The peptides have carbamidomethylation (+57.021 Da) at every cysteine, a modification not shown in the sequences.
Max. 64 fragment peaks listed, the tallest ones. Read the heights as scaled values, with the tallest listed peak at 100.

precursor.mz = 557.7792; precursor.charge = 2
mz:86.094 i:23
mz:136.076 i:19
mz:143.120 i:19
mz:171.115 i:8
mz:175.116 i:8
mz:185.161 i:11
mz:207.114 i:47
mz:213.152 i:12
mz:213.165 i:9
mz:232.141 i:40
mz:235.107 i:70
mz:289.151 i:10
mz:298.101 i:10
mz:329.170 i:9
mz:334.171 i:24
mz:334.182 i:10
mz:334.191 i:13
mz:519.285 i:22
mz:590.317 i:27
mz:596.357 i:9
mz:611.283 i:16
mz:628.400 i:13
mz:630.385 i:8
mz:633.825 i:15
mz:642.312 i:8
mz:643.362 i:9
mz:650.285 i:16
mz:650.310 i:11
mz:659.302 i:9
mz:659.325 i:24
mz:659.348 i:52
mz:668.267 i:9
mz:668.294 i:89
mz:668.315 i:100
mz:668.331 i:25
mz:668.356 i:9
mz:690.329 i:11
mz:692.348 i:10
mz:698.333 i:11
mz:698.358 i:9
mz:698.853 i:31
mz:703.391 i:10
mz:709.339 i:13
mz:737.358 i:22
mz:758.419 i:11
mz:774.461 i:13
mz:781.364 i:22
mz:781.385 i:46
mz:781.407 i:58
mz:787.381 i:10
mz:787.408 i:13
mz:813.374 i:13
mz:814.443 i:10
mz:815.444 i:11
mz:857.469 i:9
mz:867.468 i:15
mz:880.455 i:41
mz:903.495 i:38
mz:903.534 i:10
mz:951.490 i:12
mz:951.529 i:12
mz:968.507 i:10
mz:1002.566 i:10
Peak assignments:
y(1) +R	175.116
y(2) +G	232.141
y(5) +TYD	611.283
y(6) +G	668.294
y(7) +I	781.385
y(8) +V	880.455
y(9) +A	951.490
b(2) +YA	235.107
b(3) +V	334.171
y(6)-H2O	650.285
a(2)	207.114
L/I immonium	86.094
Y immonium	136.076
Interpretation: YAVIGTYDGR - confident, 99%
Mods: none
Molecular formula: C50H75N13O16
Calculated mass: 1113.5455 Da
Precursor mass error: -1.5 ppm
Explained intensity: 35%
Bonds covered: 7 of 9
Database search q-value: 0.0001
Organism: Homo sapiens

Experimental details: The sample originates from Homo sapiens. Digestion protease: trypsin. Run on TripleTOF 5600.